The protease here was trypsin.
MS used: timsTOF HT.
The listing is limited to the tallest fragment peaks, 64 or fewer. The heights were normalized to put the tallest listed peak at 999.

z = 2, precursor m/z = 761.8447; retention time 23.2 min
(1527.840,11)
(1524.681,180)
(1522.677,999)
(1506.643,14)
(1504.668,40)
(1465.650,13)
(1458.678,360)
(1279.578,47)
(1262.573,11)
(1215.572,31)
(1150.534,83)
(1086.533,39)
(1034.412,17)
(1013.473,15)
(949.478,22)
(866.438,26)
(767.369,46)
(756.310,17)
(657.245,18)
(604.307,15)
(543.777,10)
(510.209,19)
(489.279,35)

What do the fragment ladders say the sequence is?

The neutral mass calculated from the precursor m/z 761.8447 and charge 2+ is 1521.675 Da.

y ladder (C-terminus first), start = water + proton (19.018):
y 489.279: +470.261 = an open gap
y 604.307: +115.028 = D
y 767.369: +163.062 = Y
y 866.438: +99.069 = V
y 1013.473: +147.035 = M(+15.99)
y 1150.534: +137.061 = H
y 1279.578: +129.044 = E
y 1465.650: +186.072 = W
Last y ion to MH+: 57.03 = G

b series (read from the N-terminus; start 1.007, a proton):
b 510.209: +509.202 = an open gap
b 657.245: +147.036 = M(+15.99)
b 756.310: +99.065 = V
b 1034.412: +278.102 = possibly D + Y, or F + M (order not shown)
Whole peptide (MH+, less water) minus the last b ion: 470.26 = an open gap

These singly charged ions give only part of the sequence: GWEHM[+15.9949]VYD<470.261>.

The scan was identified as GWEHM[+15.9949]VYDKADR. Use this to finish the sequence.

470.261 Da is KADR, whose residues add up to 470.260.
Peptide mass: 1521.667 Da (calculated).

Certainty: very high
Fragment ions:
489.279: y4
510.209: b4
604.307: y5
657.245: b5
756.310: b6
767.369: y6
866.438: y7
949.478: y8-CH4SO
1013.473: y8
1034.412: b8
1086.533: y9-CH4SO
1150.534: y9
1215.572: y10-CH4SO
1279.578: y10
1465.650: y11
1522.677: parent